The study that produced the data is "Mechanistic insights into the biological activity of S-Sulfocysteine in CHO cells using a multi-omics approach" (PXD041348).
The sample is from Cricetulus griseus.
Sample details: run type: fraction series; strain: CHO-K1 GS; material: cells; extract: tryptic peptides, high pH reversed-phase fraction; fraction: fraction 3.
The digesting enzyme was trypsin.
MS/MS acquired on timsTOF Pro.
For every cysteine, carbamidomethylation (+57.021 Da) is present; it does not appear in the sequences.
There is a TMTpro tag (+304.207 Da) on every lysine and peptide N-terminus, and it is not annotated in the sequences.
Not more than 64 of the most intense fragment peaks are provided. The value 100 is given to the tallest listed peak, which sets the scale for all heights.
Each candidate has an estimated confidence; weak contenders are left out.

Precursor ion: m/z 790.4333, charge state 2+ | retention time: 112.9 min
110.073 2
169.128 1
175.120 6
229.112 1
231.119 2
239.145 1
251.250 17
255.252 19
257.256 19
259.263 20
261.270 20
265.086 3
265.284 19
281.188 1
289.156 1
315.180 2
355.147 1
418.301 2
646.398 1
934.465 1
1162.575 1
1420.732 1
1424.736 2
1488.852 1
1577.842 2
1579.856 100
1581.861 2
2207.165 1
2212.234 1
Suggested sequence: LVENCVCLLR [strong, 90%]
Mods: only the fixed ones | Theoretical neutral mass: 1578.8547 Da | Explained intensity: 4% | Protein: Catenin delta-1 isoform X9 (Ctnnd1, A0A9J7JUF5) | Location: 575-584 | Species: Cricetulus griseus
Ion assignments: 175.120: y1+ | 418.301: b1+ | 934.465: y7+ | 1162.575: y9+